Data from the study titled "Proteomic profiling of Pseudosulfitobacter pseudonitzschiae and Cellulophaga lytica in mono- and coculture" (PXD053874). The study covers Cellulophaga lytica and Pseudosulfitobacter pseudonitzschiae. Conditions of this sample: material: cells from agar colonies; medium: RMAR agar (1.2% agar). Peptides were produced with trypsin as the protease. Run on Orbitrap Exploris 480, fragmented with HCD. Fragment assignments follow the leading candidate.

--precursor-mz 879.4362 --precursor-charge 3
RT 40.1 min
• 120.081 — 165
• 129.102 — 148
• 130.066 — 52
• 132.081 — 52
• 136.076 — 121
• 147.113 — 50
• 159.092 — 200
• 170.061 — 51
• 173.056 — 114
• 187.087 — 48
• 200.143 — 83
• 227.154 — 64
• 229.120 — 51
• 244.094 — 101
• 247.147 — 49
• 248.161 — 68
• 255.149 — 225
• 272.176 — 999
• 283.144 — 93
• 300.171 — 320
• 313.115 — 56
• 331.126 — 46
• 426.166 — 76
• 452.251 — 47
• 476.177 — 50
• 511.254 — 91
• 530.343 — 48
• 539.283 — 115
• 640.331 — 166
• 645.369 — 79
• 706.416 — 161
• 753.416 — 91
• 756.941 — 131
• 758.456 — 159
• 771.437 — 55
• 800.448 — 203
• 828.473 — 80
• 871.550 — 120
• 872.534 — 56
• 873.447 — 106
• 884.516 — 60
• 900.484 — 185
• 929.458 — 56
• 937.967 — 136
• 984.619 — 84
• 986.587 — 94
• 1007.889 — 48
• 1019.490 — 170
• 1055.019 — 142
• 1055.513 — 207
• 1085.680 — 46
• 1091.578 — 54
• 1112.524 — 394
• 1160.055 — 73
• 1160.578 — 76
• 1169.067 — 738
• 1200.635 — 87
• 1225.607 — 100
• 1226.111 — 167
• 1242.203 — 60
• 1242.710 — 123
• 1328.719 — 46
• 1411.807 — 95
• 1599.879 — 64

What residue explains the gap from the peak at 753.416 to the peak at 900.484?
The two peaks differ by 147.068; this matches phenylalanine (F), residue mass 147.068.

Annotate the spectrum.
y1 +K (147.11); y2 +T (248.16); y4 +GF (452.25); y5 +S (539.28); y6 +T (640.33); y7 +L (753.42); y8 +F (900.48); y11 +SNV (1200.64); y12 +K (1328.72); y16++ (873.45); y17++ +E (937.97); y18++ +Y (1019.49); y19++ +A (1055.02); y20++ +D (1112.52); y21++ +I (1169.07); y22++ +I (1225.61); b2 +WI (300.17); y1-H2O (129.10); y17-NH3++ (929.46); y21-H2O++ (1160.06); a2 (272.18); int. ID (229.12); int. EN (244.09); int. VF (247.15); int. ENS-H2O (313.12); int. ENS (331.13); F immonium (120.08); Y immonium (136.08); W immonium (159.09); y19++ isotope (1055.51); y22++ isotope (1226.11)

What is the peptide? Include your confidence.
1. WIIDAYENSTDKSNVFLTSGFTK | 99%

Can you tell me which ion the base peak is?
Peak m/z 272.176 -> a2: the first 2 residues (WI), charge 1+, minus CO.

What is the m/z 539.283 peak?
The m/z 539.283 peak is y5, meaning the last 5 residues (SGFTK), charge 1+.